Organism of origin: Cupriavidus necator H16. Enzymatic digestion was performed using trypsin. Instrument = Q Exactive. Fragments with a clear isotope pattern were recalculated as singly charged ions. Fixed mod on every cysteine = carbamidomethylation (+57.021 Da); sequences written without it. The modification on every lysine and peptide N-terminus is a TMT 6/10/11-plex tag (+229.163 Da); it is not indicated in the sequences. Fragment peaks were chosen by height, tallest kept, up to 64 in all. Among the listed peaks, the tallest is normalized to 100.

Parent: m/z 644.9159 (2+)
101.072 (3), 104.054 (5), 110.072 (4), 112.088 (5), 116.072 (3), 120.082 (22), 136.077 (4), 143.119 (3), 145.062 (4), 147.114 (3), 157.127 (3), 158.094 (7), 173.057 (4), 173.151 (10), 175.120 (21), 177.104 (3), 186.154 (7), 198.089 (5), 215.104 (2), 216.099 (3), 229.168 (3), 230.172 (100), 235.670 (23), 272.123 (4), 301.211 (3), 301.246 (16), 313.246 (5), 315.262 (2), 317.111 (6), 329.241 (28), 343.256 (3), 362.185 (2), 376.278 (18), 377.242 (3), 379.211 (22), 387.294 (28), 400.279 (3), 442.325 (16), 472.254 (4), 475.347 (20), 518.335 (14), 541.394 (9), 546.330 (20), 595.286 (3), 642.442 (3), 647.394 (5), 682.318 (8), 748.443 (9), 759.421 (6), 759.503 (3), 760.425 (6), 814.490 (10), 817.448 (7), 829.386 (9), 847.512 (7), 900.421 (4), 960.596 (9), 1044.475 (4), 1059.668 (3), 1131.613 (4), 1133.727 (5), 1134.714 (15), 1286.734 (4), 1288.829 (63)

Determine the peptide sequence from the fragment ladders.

For the precursor at m/z 644.9159 in charge state 2+, the neutral mass is 1287.817 Da.

We read the y series from the C-terminus, starting from water plus a proton (19.018):
y1 376.278: +357.260 = K(+229.16)
y2 475.347: +99.069 = V
y4 647.394: +172.047 = a gap consistent with D + G
y5 748.443: +101.049 = T
y6 847.512: +99.069 = V
y7 960.596: +113.084 = L/I
Step from the last y ion to MH+: 328.23 = V with the terminal +229.16

b series, N-terminal end first, starting from the mass of a proton (1.007):
b1 329.241: +328.234 = V with the terminal +229.16
b2 442.325: +113.084 = L/I
b3 541.394: +99.069 = V
b4 642.442: +101.048 = T
b6 814.490: +172.048 = a gap consistent with D + G
The gap from the last b ion to the whole peptide (MH+, less water) is 456.32, which corresponds to a gap consistent with K(+229.16) + V

The steps fix VLVT{172.048}VK, where a mass stands for residues that they leave open. Read L as L or I.

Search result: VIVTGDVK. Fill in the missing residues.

GD accounts for the 172.048 gap (calc. 172.048).
Its calculated mass is 1287.817 Da, and the precursor gives 1287.817.

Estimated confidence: confident, 99%
Assigned peaks:
230.172 tag ion
1288.829 prec+
329.241 b1+
475.347 y2+
376.278 y1+
442.325 b2+
301.246 a1+
814.490 b6+
960.596 y7+
748.443 y5+
541.394 b3+
847.512 y6+
647.394 y4+
272.123 GDV internal
642.442 b4+